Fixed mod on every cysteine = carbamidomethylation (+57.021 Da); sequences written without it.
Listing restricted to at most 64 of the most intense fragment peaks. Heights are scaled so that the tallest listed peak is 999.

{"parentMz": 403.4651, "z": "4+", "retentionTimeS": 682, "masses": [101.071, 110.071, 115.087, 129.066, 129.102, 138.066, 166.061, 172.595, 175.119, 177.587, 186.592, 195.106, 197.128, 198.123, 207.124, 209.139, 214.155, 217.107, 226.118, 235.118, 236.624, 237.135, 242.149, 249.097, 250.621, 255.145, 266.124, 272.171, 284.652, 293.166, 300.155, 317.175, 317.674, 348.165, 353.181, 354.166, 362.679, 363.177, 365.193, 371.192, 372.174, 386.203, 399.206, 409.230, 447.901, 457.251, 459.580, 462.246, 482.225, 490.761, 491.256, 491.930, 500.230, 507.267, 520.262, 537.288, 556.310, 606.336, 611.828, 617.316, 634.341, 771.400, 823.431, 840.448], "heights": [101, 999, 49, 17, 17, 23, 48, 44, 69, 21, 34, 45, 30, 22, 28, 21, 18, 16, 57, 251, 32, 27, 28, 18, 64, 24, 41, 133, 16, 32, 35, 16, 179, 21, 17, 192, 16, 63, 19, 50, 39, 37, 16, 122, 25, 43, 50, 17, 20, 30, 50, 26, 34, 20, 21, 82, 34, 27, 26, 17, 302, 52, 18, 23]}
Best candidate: HPHQIQVHPQHPR
Certainty: 0.99
Mods: none
Formula: C71H107N27O17
Theoretical neutral mass: 1609.8338 Da
Bonds covered: 11 of 12
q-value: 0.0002
Peak identities:
- immonium H, 110.071
- y5, 634.341
- b2, 235.118
- b3-H2O, 354.166
- y5++, 317.674
- y2, 272.171
- y3, 409.230
- immonium Q, 101.071
- y4, 537.288
- y1, 175.119
- b4++, 250.621
- internal-PHQ, 363.177
- internal-PQ, 226.118
- y6, 771.400
- y11+++, 459.580
- y8-NH3++, 491.256
- b6++, 371.192
- internal-HQ, 266.124
- b3, 372.174
- y6++, 386.203
- b4, 500.230
- b3++, 186.592
- y9++, 556.310
- internal-QI, 242.149
- a2, 207.124
- internal-VH, 237.135
- y10-NH3++, 611.828
- y12+++, 491.930
- y2-NH3, 255.145
- b7, 840.448
- internal-PQ-CO, 198.123
- b3-H2O++, 177.587
- internal-VH-CO, 209.139
- y4-NH3, 520.262
- internal-HQIQ, 507.267
- b4-H2O, 482.225
- internal-QVH, 365.193
- internal-QI-CO, 214.155
- y5-NH3, 617.316
- internal-QVHP, 462.246
- parent-NH3++++, 399.206
- b6-NH3++, 362.679
- b2-H2O, 217.107

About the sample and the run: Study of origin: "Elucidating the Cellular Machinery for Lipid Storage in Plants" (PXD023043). The sample comes from Nicotiana benthamiana. Recorded for this sample: material: leaf GFP affinity capture eluate; extract: GFP-Trap pull-down, in-gel trypsin digest. Digestion enzyme: trypsin. Spectra were acquired on Q Exactive.